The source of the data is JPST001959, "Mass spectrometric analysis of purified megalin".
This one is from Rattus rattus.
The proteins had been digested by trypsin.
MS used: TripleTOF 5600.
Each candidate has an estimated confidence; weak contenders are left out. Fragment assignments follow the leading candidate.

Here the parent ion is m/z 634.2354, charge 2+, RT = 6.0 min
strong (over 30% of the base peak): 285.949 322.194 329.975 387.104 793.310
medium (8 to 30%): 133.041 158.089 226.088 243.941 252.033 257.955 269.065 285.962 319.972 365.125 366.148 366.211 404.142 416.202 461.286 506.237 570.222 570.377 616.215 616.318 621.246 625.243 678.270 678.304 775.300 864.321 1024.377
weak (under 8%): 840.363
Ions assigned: 621.246 -> y5+, 678.270 -> y6+, 793.310 -> y7+, 864.321 -> y8+, 1024.377 -> y9+, 775.300 -> y7-H2O+, 387.104 -> b3-NH3+
Candidates: {"QDC[Carbamidomethyl]ADGSDEDR": "confident, 99%"}
Molecular formula: C45H70N16O25S | Monoisotopic mass: 1266.4419 Da | Cleavages seen: 5 of 10 | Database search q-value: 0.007 | Precursor neutral mass: 1266.456 Da